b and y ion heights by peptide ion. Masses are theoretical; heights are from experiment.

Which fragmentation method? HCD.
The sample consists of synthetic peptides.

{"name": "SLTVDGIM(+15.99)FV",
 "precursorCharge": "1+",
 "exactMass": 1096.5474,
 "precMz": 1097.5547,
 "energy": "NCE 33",
 "peaks": {"201.123": [56, "b2"], "265.155": [20, "y2"], "302.171": [64, "b3"], "412.190": [100, "y3"], "573.288": [23, "b6"]}}

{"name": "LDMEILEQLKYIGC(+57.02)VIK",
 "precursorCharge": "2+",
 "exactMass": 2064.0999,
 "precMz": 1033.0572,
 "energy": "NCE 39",
 "peaks": {"147.113": [49, "y1"], "229.118": [80, "b2"], "260.197": [38, "y2"], "360.159": [33, "b3"], "489.201": [100, "b4"], "576.317": [35, "y5"], "602.285": [19, "b5"], "689.401": [19, "y6"], "852.465": [25, "y7"], "980.560": [21, "y8"]}}

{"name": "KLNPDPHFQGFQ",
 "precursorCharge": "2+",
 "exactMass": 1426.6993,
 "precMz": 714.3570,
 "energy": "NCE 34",
 "peaks": {"147.076": [100, "y1"], "242.186": [10, "b2"], "294.145": [6, "y2"], "356.229": [9, "b3"], "401.714": [5, "b7^2"], "479.225": [3, "y4"], "567.788": [3, "b10^2"], "568.309": [15, "b5"], "763.352": [3, "y6"], "860.405": [15, "y7"], "949.489": [3, "b8"], "1072.485": [3, "y9"]}}

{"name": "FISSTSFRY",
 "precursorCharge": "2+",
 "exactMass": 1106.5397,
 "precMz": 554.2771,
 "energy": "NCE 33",
 "peaks": {"182.081": [47, "y1"], "261.160": [100, "b2"], "338.182": [32, "y2"], "348.192": [11, "b3"], "485.251": [33, "y3"]}}

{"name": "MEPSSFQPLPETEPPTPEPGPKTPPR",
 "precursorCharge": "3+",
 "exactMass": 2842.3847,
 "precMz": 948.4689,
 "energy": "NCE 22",
 "peaks": {"175.119": [1, "y1"], "261.090": [81, "b2"], "348.214": [1, "y6^2"], "358.143": [5, "b3"], "369.224": [10, "y3"], "425.251": [23, "y8^2"], "445.175": [7, "b4"], "470.272": [3, "y4"], "532.207": [9, "b5"], "538.298": [15, "y10^2"], "637.349": [3, "y12^2"], "679.276": [19, "b6"], "685.875": [92, "y13^2"], "750.396": [4, "y14^2"], "800.920": [3, "y15^2"], "807.334": [54, "b7"], "849.494": [9, "y8"], "865.441": [2, "y16^2"], "904.387": [2, "b8"], "913.968": [54, "y17^2"], "970.510": [3, "y18^2"], "1017.471": [14, "b9"], "1019.036": [100, "y19^2"], "1083.066": [16, "y20^2"], "1156.600": [12, "y21^2"], "1200.116": [7, "y22^2"], "1243.632": [5, "y23^2"], "1273.690": [3, "y12"], "1292.158": [28, "y24^2"], "1370.743": [8, "y13"], "1473.657": [4, "b13"]}}

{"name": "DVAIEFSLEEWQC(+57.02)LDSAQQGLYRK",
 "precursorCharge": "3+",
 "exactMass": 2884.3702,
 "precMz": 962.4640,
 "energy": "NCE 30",
 "peaks": {"147.113": [7, "y1"], "215.103": [75, "b2"], "286.140": [100, "b3"], "399.224": [68, "b4"], "528.266": [6, "b5"], "583.302": [5, "y10^2"], "636.383": [14, "y5"], "764.441": [7, "y6"], "876.928": [7, "y14^2"], "892.500": [6, "y7"], "941.449": [16, "y15^2"], "1005.971": [7, "y16^2"], "1050.569": [29, "y9"], "1106.029": [9, "y18^2"], "1165.596": [21, "y10"], "1179.563": [16, "y19^2"], "1244.084": [8, "y20^2"], "1278.680": [7, "y11"], "1438.711": [9, "y12"]}}

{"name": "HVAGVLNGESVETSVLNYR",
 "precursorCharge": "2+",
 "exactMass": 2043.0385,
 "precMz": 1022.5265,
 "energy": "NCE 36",
 "peaks": {"175.119": [17, "y1"], "237.135": [100, "b2"], "308.172": [14, "b3"], "338.182": [13, "y2"], "365.193": [24, "b4"], "452.225": [13, "y3"], "464.262": [32, "b5"], "751.410": [10, "y6"], "852.457": [15, "y7"], "981.500": [12, "y8"], "1167.600": [25, "y10"], "1353.664": [27, "y12"], "1467.707": [24, "y13"], "1580.792": [29, "y14"], "1736.881": [14, "y16"], "1807.918": [55, "y17"]}}

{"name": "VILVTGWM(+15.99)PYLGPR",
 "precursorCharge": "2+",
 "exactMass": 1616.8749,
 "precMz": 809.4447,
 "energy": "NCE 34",
 "peaks": {"175.119": [10, "y1"], "213.160": [100, "b2"], "272.172": [4, "y2"], "326.244": [51, "b3"], "329.193": [16, "y3"], "425.312": [4, "b4"], "442.277": [6, "y4"], "597.292": [3, "y10^2"], "702.393": [62, "y6"], "849.429": [15, "y7"], "1035.508": [7, "y8"], "1092.530": [27, "y9"], "1193.577": [37, "y10"], "1292.646": [14, "y11"], "1405.730": [7, "y12"]}}

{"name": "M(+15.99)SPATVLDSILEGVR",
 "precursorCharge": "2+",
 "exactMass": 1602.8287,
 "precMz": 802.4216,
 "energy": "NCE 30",
 "peaks": {"175.119": [12, "y1"], "235.075": [52, "b2"], "274.187": [2, "y2"], "331.209": [25, "y3"], "332.127": [8, "b3"], "387.229": [1, "y7^2"], "403.165": [19, "b4"], "460.251": [15, "y4"], "504.212": [11, "b5"], "573.336": [22, "y5"], "601.343": [2, "y11^2"], "603.281": [9, "b6"], "636.862": [1, "y12^2"], "685.388": [100, "y13^2"], "686.420": [9, "y6"], "716.365": [4, "b7"], "728.904": [3, "y14^2"], "773.452": [38, "y7"], "831.392": [2, "b8"], "888.479": [59, "y8"], "918.424": [1, "b9"], "1001.563": [96, "y9"], "1031.508": [1, "b10"], "1100.631": [43, "y10"], "1201.679": [41, "y11"], "1272.716": [14, "y12"], "1369.769": [47, "y13"], "1456.801": [4, "y14"]}}

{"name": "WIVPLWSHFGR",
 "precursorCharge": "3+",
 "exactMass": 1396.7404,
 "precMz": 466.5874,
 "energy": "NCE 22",
 "peaks": {"175.119": [1, "y1"], "300.171": [29, "b2"], "302.154": [3, "y5^2"], "379.209": [3, "y3"], "395.193": [1, "y6^2"], "399.239": [5, "b3"], "451.735": [3, "y7^2"], "500.262": [95, "y8^2"], "516.268": [4, "y4"], "549.796": [100, "y9^2"], "603.300": [7, "y5"], "606.338": [14, "y10^2"], "789.379": [9, "y6"], "902.463": [4, "y7"], "999.516": [5, "y8"]}}

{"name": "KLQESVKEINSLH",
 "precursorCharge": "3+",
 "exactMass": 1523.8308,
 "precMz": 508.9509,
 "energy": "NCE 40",
 "peaks": {"156.077": [100, "y1"], "242.186": [3, "b2"], "269.161": [9, "y2"], "356.193": [6, "y3"], "370.245": [4, "b3"], "420.732": [2, "y7^2"], "470.236": [10, "y4"], "471.766": [2, "b8^2"], "499.287": [3, "b4"], "513.783": [1, "y9^2"], "528.308": [1, "b9^2"], "578.304": [1, "y10^2"], "583.320": [7, "y5"], "586.320": [4, "b5"], "642.333": [1, "y11^2"], "685.388": [9, "b6"], "698.875": [1, "y12^2"], "712.362": [7, "y6"], "813.483": [1, "b7"], "840.457": [4, "y7"], "939.526": [1, "y8"], "942.525": [1, "b8"], "1026.558": [1, "y9"], "1155.600": [1, "y10"]}}

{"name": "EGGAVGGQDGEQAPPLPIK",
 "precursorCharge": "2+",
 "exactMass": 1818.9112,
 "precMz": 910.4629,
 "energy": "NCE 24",
 "peaks": {"147.113": [5, "y1"], "187.071": [1, "b2"], "244.093": [3, "b3"], "260.197": [1, "y2"], "315.130": [19, "b4"], "357.250": [59, "y3"], "414.198": [20, "b5"], "470.334": [1, "y4"], "471.220": [5, "b6"], "525.303": [1, "y10^2"], "528.241": [2, "b7"], "567.386": [7, "y5"], "646.846": [1, "y12^2"], "656.300": [5, "b8"], "664.439": [100, "y6"], "675.357": [1, "y13^2"], "703.867": [7, "y14^2"], "735.476": [15, "y7"], "753.402": [18, "y15^2"], "771.327": [6, "b9"], "788.920": [3, "y16^2"], "817.431": [4, "y17^2"], "828.348": [1, "b10"], "845.942": [1, "y18^2"], "863.535": [8, "y8"], "957.391": [3, "b11"], "992.578": [3, "y9"], "1049.599": [14, "y10"], "1085.449": [4, "b12"], "1156.487": [28, "b13"], "1164.626": [16, "y11"], "1253.539": [1, "b14"], "1292.684": [5, "y12"], "1349.706": [13, "y13"], "1406.727": [48, "y14"], "1463.676": [10, "b16"], "1505.796": [5, "y15"], "1576.833": [1, "y16"], "1673.813": [1, "b18"]}}

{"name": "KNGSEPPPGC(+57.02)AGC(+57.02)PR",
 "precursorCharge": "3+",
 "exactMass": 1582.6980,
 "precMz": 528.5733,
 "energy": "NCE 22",
 "peaks": {"272.172": [7, "y2"], "280.634": [9, "y5^2"], "307.151": [42, "b6^2"], "355.677": [50, "b7^2"], "360.649": [22, "y6^2"], "387.199": [3, "b4"], "404.203": [18, "b8^2"], "432.202": [6, "y3"], "432.714": [15, "b9^2"], "437.687": [16, "y8^2"], "486.213": [52, "y9^2"], "489.224": [64, "y4"], "512.729": [23, "b10^2"], "516.241": [92, "b5"], "534.739": [100, "y10^2"], "548.248": [18, "b11^2"], "560.261": [52, "y5"], "576.759": [4, "b12^2"], "613.294": [84, "b6"], "671.287": [6, "y13^2"], "710.347": [9, "b7"], "720.292": [27, "y6"], "728.309": [5, "y14^2"], "777.313": [45, "y7"], "864.421": [15, "b9"], "874.366": [100, "y8"], "971.419": [9, "y9"]}}